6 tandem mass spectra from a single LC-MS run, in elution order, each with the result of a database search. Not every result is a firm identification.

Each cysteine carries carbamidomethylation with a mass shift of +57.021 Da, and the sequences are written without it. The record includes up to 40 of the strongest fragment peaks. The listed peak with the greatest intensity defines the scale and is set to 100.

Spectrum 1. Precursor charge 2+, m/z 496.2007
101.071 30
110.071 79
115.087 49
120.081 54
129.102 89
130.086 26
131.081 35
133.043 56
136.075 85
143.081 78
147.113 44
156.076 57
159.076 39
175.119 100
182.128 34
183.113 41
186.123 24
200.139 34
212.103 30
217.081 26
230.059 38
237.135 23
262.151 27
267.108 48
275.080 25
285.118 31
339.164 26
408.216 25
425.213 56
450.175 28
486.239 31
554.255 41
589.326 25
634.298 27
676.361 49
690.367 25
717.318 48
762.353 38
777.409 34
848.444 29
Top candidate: CNYEYSR, 0.85 or anything else, 0.15
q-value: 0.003
Stretches of unproven order: C1-N2
Ions assigned:
101.071 30 unknown
110.071 79 unknown
115.087 49 unknown
120.081 54 unknown
129.102 89 unknown
130.086 26 unknown
131.081 35 unknown
133.043 56 a1
136.075 85 Imm-Y
143.081 78 unknown
147.113 44 unknown
156.076 57 unknown
159.076 39 unknown
175.119 100 y1
182.128 34 unknown
183.113 41 unknown
186.123 24 unknown
200.139 34 unknown
212.103 30 unknown
217.081 26 unknown
230.059 38 unknown
237.135 23 unknown
262.151 27 y2
267.108 48 unknown
275.080 25 b2
285.118 31 unknown
339.164 26 unknown
408.216 25 unknown
425.213 56 y3
450.175 28 unknown
486.239 31 unknown
554.255 41 y4
589.326 25 unknown
634.298 27 unknown
676.361 49 unknown
690.367 25 unknown
717.318 48 y5
762.353 38 unknown
777.409 34 unknown
848.444 29 unknown

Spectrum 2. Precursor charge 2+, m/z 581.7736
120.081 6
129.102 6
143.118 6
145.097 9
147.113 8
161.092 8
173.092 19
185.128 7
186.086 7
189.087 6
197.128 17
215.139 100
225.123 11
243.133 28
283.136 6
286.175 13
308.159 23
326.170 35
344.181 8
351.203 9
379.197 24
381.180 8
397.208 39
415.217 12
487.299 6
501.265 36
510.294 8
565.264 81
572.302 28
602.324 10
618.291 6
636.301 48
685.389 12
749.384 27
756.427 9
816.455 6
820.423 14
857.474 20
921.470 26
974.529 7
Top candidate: unknown

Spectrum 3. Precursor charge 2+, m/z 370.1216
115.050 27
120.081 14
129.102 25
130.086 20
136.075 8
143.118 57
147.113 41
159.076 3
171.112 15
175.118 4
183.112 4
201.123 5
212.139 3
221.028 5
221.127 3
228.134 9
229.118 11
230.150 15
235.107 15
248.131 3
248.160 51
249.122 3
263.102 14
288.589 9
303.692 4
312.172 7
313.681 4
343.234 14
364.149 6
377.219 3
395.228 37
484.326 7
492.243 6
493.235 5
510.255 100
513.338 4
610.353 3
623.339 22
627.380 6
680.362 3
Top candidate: no confident match

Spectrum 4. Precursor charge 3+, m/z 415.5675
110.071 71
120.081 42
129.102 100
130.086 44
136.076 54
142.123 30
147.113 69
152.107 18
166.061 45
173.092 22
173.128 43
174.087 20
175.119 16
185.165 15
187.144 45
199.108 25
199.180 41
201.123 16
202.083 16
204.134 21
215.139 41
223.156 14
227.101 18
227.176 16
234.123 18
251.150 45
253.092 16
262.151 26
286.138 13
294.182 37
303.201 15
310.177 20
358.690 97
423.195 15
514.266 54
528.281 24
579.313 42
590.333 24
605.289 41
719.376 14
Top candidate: IREEIDSVVGK, 0.45 or LREEIDSVVGK, 0.20 or anything else, 0.35
Ions assigned (first sequence):
110.071 71 unknown
120.081 42 unknown
129.102 100 y1-H2O
130.086 44 y1-NH3
136.076 54 unknown
142.123 30 unknown
147.113 69 y1
152.107 18 y3++
166.061 45 unknown
173.092 22 unknown
173.128 43 unknown
174.087 20 unknown
175.119 16 unknown
185.165 15 unknown
187.144 45 unknown
199.108 25 unknown
199.180 41 unknown
201.123 16 unknown
202.083 16 unknown
204.134 21 y2
215.139 41 unknown
223.156 14 unknown
227.101 18 unknown
227.176 16 unknown
234.123 18 unknown
251.150 45 unknown
253.092 16 unknown
262.151 26 unknown
286.138 13 unknown
294.182 37 unknown
303.201 15 y3
310.177 20 unknown
358.690 97 unknown
423.195 15 unknown
514.266 54 unknown
528.281 24 b4
579.313 42 unknown
590.333 24 unknown
605.289 41 unknown
719.376 14 unknown

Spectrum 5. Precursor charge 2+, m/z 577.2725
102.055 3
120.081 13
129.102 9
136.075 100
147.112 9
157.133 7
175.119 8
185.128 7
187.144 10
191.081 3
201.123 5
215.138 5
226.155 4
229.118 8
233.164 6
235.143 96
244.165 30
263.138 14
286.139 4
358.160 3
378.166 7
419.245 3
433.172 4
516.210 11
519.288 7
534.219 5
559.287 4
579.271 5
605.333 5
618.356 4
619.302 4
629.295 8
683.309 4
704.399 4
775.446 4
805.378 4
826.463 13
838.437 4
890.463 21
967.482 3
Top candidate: EGSSTLCPFR, 0.50 or anything else, 0.50
Ions assigned:
102.055 3 a1
120.081 13 Imm-F
129.102 9 unknown
136.075 100 unknown
147.112 9 unknown
157.133 7 unknown
175.119 8 y1
185.128 7 unknown
187.144 10 unknown
191.081 3 unknown
201.123 5 unknown
215.138 5 unknown
226.155 4 unknown
229.118 8 unknown
233.164 6 unknown
235.143 96 unknown
244.165 30 unknown
263.138 14 unknown
286.139 4 unknown
358.160 3 unknown
378.166 7 unknown
419.245 3 y3
433.172 4 unknown
516.210 11 unknown
519.288 7 unknown
534.219 5 unknown
559.287 4 unknown
579.271 5 y4
605.333 5 unknown
618.356 4 unknown
619.302 4 unknown
629.295 8 unknown
683.309 4 unknown
704.399 4 unknown
775.446 4 unknown
805.378 4 unknown
826.463 13 unknown
838.437 4 unknown
890.463 21 unknown
967.482 3 y8
Probably mixed in: YVDAVM(ox)TIPK (2+, m/z 576.80): 147.112: y1, 244.165: y2, 263.138: b2, 378.166: b3, 605.333: y5, 704.399: y6, 890.463: y8

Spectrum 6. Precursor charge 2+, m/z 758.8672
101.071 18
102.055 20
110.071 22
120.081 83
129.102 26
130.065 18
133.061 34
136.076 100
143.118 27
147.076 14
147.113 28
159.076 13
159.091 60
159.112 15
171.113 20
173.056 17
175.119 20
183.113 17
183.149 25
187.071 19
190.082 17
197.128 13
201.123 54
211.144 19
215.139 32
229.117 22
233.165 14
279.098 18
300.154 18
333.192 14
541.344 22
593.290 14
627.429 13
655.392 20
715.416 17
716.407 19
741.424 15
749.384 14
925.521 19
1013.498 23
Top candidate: GEFGITYLCTDIK, 0.50 or anything else, 0.50
Ions assigned:
101.071 18 unknown
102.055 20 Imm-E
110.071 22 unknown
120.081 83 Imm-F
129.102 26 y1-H2O
130.065 18 unknown
133.061 34 unknown
136.076 100 Imm-Y
143.118 27 unknown
147.076 14 unknown
147.113 28 y1
159.076 13 a2
159.091 60 unknown
159.112 15 unknown
171.113 20 unknown
173.056 17 unknown
175.119 20 unknown
183.113 17 unknown
183.149 25 unknown
187.071 19 b2
190.082 17 unknown
197.128 13 unknown
201.123 54 unknown
211.144 19 unknown
215.139 32 unknown
229.117 22 unknown
233.165 14 unknown
279.098 18 unknown
300.154 18 unknown
333.192 14 unknown
541.344 22 unknown
593.290 14 unknown
627.429 13 unknown
655.392 20 unknown
715.416 17 unknown
716.407 19 unknown
741.424 15 unknown
749.384 14 y6
925.521 19 unknown
1013.498 23 y8

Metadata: The analysed material came from Arabidopsis thaliana. Experimental condition: material: anthers; time: flower stage 12-15; genotype: wild type; extract: anti-FLAG immunoprecipitation. The protein sample was treated with trypsin for digestion. Fragmentation was carried out by HCD, with LTQ as the instrument.